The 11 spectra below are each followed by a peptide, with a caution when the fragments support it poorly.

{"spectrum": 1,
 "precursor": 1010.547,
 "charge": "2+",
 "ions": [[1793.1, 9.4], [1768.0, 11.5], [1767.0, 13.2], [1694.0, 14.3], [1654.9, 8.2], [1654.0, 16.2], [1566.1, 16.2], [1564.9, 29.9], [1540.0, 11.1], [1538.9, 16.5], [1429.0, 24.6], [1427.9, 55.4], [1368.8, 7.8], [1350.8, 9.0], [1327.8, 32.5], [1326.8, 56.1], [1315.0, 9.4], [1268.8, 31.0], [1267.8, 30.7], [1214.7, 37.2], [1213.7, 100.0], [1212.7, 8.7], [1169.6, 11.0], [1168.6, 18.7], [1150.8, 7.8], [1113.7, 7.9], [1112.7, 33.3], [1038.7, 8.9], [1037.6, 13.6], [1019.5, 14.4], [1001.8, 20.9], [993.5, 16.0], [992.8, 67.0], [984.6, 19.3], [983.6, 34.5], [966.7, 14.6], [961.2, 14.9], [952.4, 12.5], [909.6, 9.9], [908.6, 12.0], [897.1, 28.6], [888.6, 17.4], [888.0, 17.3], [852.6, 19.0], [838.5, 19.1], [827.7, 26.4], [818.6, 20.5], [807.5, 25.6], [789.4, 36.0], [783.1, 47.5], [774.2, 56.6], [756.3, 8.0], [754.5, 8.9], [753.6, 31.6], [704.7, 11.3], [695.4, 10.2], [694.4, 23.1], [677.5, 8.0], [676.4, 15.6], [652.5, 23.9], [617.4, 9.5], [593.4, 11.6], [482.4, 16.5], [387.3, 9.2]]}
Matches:
1) VQVEHTITEMVTGIDIVK[Label:13C(6)15N(2)] - 99%
Formula: C82[13C]6H150N20[15N]2O29S
Backbone bonds with an ion: 15 of 17
Observed mass: 2019.079 Da
Assignments:
  482.4 y4
  652.5 y6
  753.6 y7
  852.6 y8
  983.6 y9
  1112.7 y10
  1213.7 y11
  1326.8 y12
  1427.9 y13
  1564.9 y14
  783.1 y14++
  1694.0 y15
  1793.1 y16
  897.1 y16++
  961.2 y17++
  593.4 b5
  694.4 b6
  807.5 b7
  908.6 b8
  1037.6 b9
  1168.6 b10
  1267.8 b11
  1368.8 b12
  1538.9 b14
  1654.0 b15
  827.7 b15++
  1767.0 b16
  774.2 y14-H2O++
  838.5 y15-H2O++
  676.4 b6-H2O
  789.4 b7-H2O
  1019.5 b9-H2O
  1350.8 b12-H2O
  1001.8 prec-H2O++
  695.4 b6 isotope
  754.5 y7 isotope
  984.6 y9 isotope
  1038.7 b9 isotope
  1113.7 y10 isotope
  1169.6 b10 isotope
  1214.7 y11 isotope
  1327.8 y12 isotope
  1429.0 y13 isotope
  1540.0 b14 isotope
  1654.9 b15 isotope
  1768.0 b16 isotope

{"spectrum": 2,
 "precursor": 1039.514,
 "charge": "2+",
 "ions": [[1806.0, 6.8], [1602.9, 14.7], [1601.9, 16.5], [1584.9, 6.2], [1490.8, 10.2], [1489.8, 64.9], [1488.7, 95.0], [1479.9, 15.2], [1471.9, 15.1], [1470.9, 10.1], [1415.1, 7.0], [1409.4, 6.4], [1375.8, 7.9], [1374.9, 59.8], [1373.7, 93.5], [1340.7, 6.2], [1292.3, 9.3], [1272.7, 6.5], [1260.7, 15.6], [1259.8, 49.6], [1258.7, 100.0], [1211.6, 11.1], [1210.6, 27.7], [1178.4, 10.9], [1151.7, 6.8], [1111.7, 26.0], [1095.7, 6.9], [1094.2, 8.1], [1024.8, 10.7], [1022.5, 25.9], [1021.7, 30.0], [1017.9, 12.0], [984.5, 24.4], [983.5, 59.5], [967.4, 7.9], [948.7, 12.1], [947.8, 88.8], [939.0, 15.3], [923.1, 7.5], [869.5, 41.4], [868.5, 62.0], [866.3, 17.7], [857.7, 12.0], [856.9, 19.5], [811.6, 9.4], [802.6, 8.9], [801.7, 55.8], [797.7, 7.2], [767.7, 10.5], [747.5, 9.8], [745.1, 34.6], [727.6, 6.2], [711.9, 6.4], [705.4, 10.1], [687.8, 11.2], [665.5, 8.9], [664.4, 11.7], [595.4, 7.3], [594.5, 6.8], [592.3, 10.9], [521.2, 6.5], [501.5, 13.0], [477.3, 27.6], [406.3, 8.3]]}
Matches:
1) LAYEIN[Deamidated]DFKDGFYNIVR - 98%
Formula: C97H140N22O29
Backbone bonds with an ion: 12 of 16
Observed mass: 2077.013 Da
Assignments:
  501.5 y4
  664.4 y5
  811.6 y6
  868.5 y7
  983.5 y8
  1111.7 y9
  1258.7 y10
  1373.7 y11
  1488.7 y12
  745.1 y12++
  1601.9 y13
  801.7 y13++
  866.3 y14++
  947.8 y15++
  477.3 b4
  705.4 b6
  967.4 b8
  1095.7 b9
  1210.6 b10
  1584.9 y13-NH3
  856.9 y14-H2O++
  869.5 y7 isotope
  984.5 y8 isotope
  1211.6 b10 isotope
  1259.8 y10 isotope
  1374.9 y11 isotope
  1489.8 y12 isotope
  1602.9 y13 isotope

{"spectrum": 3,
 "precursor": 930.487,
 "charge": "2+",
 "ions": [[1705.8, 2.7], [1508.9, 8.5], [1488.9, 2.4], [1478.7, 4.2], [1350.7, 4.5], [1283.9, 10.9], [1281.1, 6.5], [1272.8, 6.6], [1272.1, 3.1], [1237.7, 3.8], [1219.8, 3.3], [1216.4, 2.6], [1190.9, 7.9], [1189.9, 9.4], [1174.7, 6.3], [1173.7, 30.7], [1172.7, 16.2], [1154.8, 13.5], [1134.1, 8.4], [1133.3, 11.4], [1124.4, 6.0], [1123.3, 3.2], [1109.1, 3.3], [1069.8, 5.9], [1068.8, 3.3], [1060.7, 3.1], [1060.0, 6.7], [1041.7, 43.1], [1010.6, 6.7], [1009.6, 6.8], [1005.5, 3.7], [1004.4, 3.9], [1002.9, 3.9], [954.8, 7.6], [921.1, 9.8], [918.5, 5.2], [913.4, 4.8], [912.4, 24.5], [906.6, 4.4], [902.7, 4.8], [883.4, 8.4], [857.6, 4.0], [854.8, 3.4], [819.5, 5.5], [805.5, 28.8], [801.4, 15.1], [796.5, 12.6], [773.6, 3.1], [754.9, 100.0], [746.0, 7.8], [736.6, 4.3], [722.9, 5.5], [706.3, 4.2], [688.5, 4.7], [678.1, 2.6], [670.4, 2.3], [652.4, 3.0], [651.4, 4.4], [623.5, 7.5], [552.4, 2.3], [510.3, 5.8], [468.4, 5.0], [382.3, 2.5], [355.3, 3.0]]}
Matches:
1) SYTPQEISAM[Oxidation]ILQNLK[Label:13C(6)15N(2)] - 99%
Formula: C75[13C]6H134N18[15N]2O27S
Backbone bonds with an ion: 11 of 15
Observed mass: 1858.959 Da
Assignments:
  382.3 y3
  510.3 y4
  623.5 y5
  736.6 y6
  954.8 y8
  1041.7 y9
  1154.8 y10
  1283.9 y11
  1508.9 y13
  754.9 y13++
  805.5 y14++
  706.3 b6
  819.5 b7
  906.6 b8
  1237.7 b11
  1350.7 b12
  1478.7 b13
  1705.8 b15
  796.5 y14-H2O++
  688.5 b6-H2O
  801.4 b7-H2O
  1219.8 b11-H2O

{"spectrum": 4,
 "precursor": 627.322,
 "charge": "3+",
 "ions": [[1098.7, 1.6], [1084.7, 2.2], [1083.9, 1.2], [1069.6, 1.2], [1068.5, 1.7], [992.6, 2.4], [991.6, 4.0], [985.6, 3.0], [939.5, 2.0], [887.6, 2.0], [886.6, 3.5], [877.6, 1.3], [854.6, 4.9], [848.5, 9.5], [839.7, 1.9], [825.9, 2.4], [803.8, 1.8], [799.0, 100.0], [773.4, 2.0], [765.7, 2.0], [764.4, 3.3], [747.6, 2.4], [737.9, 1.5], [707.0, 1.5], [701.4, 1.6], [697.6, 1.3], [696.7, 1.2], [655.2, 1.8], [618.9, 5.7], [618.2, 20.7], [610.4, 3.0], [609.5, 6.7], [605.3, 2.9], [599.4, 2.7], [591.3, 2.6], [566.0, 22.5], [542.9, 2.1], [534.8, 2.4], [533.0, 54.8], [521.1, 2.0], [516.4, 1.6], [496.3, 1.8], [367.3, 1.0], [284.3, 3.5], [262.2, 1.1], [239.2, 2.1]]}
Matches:
1) ALVPSGASTGEHE[Carbamidomethyl]AVELR - 15%
2) ALVPSGASTGEH[Carbamidomethyl]EAVELR - 10%
3) ALVPSGASTGEHEAVE[Carbamidomethyl]LR - 10%
Same sequence; the site is what is uncertain.
Observed mass: 1878.944 Da
Assignments (best match):
  773.4 y6
  599.4 y10++
  799.0 y15++
  533.0 y15+++
  848.5 y16++
  566.0 y16+++
  284.3 b3

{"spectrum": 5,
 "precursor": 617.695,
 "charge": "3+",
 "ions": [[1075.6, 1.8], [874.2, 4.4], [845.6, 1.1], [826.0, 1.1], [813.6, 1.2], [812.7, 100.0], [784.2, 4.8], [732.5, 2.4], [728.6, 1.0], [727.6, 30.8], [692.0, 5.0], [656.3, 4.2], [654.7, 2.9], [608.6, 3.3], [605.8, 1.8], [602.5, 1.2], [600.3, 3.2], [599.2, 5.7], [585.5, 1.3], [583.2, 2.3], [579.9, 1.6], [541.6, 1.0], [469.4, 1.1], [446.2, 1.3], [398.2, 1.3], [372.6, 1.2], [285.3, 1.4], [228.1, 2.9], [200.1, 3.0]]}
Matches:
1) NIGIAADTDRGLLVPVVK - 90%
Formula: C82H143N23O25
Backbone bonds with an ion: 5 of 17
Observed mass: 1850.063 Da
Assignments:
  654.7 y6
  692.0 y13++
  727.6 y14++
  784.2 y15++
  812.7 y16++
  228.1 b2

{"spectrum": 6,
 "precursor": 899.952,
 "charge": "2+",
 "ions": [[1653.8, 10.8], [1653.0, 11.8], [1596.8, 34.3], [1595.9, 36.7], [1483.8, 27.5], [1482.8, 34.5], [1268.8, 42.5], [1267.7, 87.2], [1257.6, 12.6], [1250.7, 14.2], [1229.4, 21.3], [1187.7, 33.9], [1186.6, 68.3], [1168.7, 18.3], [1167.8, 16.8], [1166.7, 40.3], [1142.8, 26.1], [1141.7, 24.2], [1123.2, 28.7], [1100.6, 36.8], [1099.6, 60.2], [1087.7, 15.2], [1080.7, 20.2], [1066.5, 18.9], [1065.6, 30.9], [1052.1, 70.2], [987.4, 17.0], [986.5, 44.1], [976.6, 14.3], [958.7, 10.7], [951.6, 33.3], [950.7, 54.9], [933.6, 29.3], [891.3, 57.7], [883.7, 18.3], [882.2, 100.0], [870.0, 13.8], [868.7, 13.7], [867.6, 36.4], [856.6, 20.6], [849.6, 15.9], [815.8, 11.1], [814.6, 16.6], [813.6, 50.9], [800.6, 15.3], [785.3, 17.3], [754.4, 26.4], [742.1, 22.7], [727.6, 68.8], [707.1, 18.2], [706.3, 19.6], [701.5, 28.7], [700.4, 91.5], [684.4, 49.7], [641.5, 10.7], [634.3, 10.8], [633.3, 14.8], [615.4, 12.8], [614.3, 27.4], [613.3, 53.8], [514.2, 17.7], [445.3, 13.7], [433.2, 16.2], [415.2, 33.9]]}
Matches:
1) [Delta:H(2)C(2)]-FGDSVTTDHISPAGAIGK - 80%
Observed mass: 1797.889 Da
Assignments:
  445.3 y5
  613.3 y7
  700.4 y8
  813.6 y9
  950.7 y10
  1065.6 y11
  1166.7 y12
  1267.7 y13
  684.4 y14++
  727.6 y15++
  433.2 b4
  633.3 b6
  849.6 b8
  986.5 b9
  1099.6 b10
  1186.6 b11
  1482.8 b15
  742.1 b15++
  1595.9 b16
  1653.0 b17
  933.6 y10-NH3
  1250.7 y13-NH3
  415.2 b4-H2O
  514.2 b5-H2O
  706.3 a7 or b14++
  891.3 prec-H2O++
  614.3 y7 isotope
  701.5 y8 isotope
  814.6 y9 isotope
  951.6 y10 isotope
  987.4 b9 isotope
  1066.5 y11 isotope
  1100.6 b10 isotope
  1167.8 y12 isotope
  1187.7 b11 isotope
  1268.8 y13 isotope
  1483.8 b15 isotope
  1596.8 b16 isotope
  1653.8 b17 isotope

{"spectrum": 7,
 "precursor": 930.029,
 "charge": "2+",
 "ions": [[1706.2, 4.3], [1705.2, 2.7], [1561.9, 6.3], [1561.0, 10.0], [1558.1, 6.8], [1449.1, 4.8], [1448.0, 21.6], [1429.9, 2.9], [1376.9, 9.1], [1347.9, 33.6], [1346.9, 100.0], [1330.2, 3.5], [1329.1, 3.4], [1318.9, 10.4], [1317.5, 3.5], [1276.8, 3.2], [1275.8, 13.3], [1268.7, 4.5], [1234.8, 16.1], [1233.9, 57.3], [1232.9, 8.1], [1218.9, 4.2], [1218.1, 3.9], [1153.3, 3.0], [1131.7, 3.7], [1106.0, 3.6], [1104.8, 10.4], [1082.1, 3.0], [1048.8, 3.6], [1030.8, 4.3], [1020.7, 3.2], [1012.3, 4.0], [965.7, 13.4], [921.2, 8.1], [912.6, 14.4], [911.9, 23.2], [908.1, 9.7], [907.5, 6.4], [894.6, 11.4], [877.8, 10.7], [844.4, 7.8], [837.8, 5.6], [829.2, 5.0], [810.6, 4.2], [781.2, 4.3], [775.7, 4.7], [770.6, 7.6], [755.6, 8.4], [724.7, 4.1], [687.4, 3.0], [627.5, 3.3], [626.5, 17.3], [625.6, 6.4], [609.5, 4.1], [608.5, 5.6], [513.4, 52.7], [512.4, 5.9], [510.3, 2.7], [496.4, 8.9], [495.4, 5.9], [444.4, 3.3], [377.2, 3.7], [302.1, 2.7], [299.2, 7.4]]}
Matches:
1) NAIIATGSR[Label:13C(6)15N(4)]PIEIPNFK[Label:13C(6)15N(2)] - 99%
Formula: C71[13C]12H137N17[15N]6O24
Backbone bonds with an ion: 13 of 16
Observed mass: 1858.043 Da
Assignments:
  513.4 y4
  626.5 y5
  755.6 y6
  965.7 y8
  1131.7 y9
  1218.9 y10
  1275.8 y11
  1376.9 y12
  1448.0 y13
  724.7 y13++
  1561.0 y14
  781.2 y14++
  837.8 y15++
  299.2 b3
  894.6 b9
  1104.8 b11
  1233.9 b12
  1346.9 b13
  1558.1 b15
  1705.2 b16
  495.4 y4-H2O
  496.4 y4-NH3
  608.5 y5-H2O
  1429.9 y13-H2O
  1318.9 a13
  921.2 prec-H2O++
  627.5 y5 isotope
  1106.0 b11 isotope
  1234.8 b12 isotope
  1276.8 y11 isotope
  1347.9 b13 isotope
  1449.1 y13 isotope
  1561.9 y14 isotope

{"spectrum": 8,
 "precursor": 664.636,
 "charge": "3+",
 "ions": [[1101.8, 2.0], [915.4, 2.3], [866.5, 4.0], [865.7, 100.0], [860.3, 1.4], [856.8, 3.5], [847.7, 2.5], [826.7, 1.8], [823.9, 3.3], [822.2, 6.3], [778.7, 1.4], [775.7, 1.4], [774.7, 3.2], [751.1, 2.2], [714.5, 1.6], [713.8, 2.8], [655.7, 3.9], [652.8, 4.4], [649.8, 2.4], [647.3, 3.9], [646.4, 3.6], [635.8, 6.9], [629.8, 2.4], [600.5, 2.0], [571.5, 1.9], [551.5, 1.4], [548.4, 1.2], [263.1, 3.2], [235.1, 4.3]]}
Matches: unknown
Observed mass: 1990.886 Da

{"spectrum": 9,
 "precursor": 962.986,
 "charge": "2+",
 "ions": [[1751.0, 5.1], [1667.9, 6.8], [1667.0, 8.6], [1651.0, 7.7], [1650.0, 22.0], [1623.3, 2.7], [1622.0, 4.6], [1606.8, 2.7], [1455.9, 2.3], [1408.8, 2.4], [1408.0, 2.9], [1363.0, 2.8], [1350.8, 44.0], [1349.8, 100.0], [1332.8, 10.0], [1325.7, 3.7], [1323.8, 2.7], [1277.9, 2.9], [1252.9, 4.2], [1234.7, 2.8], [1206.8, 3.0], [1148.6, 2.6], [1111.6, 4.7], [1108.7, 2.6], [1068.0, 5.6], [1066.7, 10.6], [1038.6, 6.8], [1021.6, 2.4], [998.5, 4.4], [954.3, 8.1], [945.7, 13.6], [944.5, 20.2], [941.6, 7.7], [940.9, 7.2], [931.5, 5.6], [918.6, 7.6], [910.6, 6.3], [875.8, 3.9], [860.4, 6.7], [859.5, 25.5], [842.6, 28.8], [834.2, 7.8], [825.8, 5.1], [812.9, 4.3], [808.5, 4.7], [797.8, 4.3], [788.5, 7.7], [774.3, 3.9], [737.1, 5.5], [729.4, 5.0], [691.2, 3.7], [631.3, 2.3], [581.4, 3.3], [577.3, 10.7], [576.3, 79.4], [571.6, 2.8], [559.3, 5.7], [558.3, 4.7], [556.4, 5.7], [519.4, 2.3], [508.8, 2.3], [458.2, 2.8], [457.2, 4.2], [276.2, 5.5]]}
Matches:
1) [Carbamidomethyl]-AIPNMNVIRPADGNETR - 70%
Observed mass: 1923.957 Da
Assignments:
  276.2 y2
  519.4 y4
  576.3 y5
  691.2 y6
  859.5 y8
  737.1 y13++
  842.6 y15++
  910.6 b8
  1066.7 b9
  1234.7 b11
  1349.8 b12
  1650.0 b15
  1751.0 b16
  558.3 y5-H2O
  559.3 y5-NH3
  998.5 y9-NH3
  1111.6 y10-NH3
  1323.8 y12-H2O
  1455.9 y13-NH3
  1667.0 y15-NH3
  1332.8 b12-NH3
  556.4 a5
  1038.6 a9
  1206.8 a11
  1622.0 a15
  954.3 prec-H2O++
  577.3 y5 isotope
  860.4 y8 isotope
  1350.8 b12 isotope
  1651.0 b15 isotope
  1667.9 y15-NH3 isotope

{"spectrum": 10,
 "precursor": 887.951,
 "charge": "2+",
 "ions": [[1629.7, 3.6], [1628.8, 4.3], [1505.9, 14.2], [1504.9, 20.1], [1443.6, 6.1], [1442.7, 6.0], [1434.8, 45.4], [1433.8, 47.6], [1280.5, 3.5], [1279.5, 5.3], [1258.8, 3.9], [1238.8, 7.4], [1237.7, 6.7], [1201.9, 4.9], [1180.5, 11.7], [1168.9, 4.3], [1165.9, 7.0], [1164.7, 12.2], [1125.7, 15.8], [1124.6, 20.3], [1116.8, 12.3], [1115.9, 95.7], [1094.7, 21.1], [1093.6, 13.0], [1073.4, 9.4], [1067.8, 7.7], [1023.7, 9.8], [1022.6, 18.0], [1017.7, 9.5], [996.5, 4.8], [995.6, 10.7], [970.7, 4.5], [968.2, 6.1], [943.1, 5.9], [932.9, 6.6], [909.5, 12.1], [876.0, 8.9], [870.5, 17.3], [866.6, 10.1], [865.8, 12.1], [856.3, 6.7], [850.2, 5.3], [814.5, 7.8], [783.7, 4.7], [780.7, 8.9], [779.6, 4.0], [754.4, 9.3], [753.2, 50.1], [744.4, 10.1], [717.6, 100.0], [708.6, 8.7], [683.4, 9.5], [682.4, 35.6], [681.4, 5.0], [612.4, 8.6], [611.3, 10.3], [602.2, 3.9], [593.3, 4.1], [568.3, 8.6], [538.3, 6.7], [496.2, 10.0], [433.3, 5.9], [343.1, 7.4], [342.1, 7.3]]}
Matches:
1) [Delta:H(2)C(2)]-MIAPVLEELAADYEGK - 90%
Backbone bonds with an ion: 12 of 15
Observed mass: 1773.887 Da
Assignments:
  496.2 y4
  611.3 y5
  682.4 y6
  995.6 y9
  1124.6 y10
  1237.7 y11
  1433.8 y13
  717.6 y13++
  1504.9 y14
  342.1 b3
  538.3 b5
  780.7 b7
  909.5 b8
  1022.6 b9
  1093.6 b10
  1164.7 b11
  1442.7 b13
  1628.8 b15
  593.3 y5-H2O
  708.6 y13-H2O++
  753.2 y14++ or y7
  683.4 y6 isotope
  996.5 y9 isotope
  1023.7 b9 isotope
  1125.7 y10 isotope
  1165.9 b11 isotope
  1434.8 y13 isotope
  1443.6 b13 isotope
  1505.9 y14 isotope
  1629.7 b15 isotope

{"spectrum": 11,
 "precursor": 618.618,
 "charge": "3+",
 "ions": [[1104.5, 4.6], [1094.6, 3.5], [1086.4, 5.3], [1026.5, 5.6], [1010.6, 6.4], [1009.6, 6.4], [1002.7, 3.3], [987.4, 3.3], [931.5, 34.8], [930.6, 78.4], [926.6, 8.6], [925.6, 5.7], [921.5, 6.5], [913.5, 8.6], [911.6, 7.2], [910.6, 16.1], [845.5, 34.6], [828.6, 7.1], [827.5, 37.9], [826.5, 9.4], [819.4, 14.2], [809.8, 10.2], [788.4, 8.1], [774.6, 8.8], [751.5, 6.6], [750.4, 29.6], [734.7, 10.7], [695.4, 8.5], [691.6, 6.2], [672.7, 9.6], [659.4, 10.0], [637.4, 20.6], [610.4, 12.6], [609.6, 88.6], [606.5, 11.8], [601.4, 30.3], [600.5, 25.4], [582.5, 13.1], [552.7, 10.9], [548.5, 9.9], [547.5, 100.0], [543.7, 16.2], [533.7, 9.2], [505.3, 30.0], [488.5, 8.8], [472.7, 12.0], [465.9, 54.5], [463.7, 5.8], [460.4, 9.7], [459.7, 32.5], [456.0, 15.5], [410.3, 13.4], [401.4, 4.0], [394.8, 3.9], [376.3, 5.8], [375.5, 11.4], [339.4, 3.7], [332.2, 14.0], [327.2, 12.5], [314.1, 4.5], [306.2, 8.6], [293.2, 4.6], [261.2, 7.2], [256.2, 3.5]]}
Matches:
1) HGMTPIIC[Carbamidomethyl]VGETDEER[Label:13C(6)15N(4)] - 90%
Formula: C69[13C]6H122N18[15N]4O28S2
Backbone bonds with an ion: 6 of 15
Observed mass: 1852.832 Da
Assignments:
  659.4 y5
  788.4 y6
  394.8 y6++
  845.5 y7
  472.7 y8++
  1104.5 y9
  552.7 y9++
  609.6 y10++
  637.4 b6
  750.4 b7
  910.6 b8
  456.0 b8++
  1009.6 b9
  505.3 b9++
  533.7 b10++
  600.5 y10-H2O++
  826.5 b15-H2O++
  751.5 b7 isotope
  911.6 b8 isotope

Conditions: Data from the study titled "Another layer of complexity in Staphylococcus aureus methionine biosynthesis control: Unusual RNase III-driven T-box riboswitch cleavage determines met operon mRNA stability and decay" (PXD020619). The specimen is from Staphylococcus aureus subsp. aureus str. Newman. The digesting enzyme was trypsin. The fragment scans are low resolution (about ±0.5 m/z).